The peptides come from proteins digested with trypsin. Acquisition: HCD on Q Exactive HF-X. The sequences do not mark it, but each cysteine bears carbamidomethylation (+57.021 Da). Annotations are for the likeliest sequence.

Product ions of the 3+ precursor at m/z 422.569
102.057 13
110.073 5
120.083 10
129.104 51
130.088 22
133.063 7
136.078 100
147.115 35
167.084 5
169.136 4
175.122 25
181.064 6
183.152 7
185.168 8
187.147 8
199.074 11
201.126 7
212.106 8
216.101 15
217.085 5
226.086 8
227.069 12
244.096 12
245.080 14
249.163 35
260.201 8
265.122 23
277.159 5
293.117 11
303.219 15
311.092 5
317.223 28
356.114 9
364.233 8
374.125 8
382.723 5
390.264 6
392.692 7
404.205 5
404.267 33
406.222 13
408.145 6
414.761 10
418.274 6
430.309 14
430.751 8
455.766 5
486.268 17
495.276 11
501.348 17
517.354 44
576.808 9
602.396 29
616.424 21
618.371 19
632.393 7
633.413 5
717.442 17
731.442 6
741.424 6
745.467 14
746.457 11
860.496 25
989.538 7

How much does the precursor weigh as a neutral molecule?
From (m/z − 1.00728) × 3 we get 1264.685 Da.

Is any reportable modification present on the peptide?
Negative.

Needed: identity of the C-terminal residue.
Arginine (R)

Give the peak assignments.
imm. E at 102.057 | imm. Y at 136.078 | y1 at 175.122 | internal ED-CO at 217.085 | internal ED-H2O at 227.069 | internal ED at 245.080 | a2 at 249.163 | internal YE-CO at 265.122 | b2 at 277.159 | internal YE at 293.117 | y2 at 303.219 | internal EDE-H2O at 356.114 | y6-H2O++ at 364.233 | internal EDE at 374.125 | y3 at 404.267 | internal YED at 408.145 | y7++ at 430.751 | y8-H2O++ at 486.268 | y8++ at 495.276 | y4 at 517.354 | y9++ at 576.808 | y5 at 616.424 | y6 at 745.467 | y7 at 860.496 | y8 at 989.538

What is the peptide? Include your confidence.
LYEDEVITKR (99%)

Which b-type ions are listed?
b2.

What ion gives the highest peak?
The peak at m/z 136.078 comes from imm. Y, that is, the immonium ion of tyrosine.

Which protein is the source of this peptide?
Transcriptional regulator CtsR (MX635_01705, A0AAW8R9Z9, Carnobacterium divergens), residues 105 to 114 (other genes whose proteins hold it: 1).

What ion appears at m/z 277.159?
The signal at m/z 277.159 is annotated b2: the first 2 residues (LY), charge 1+.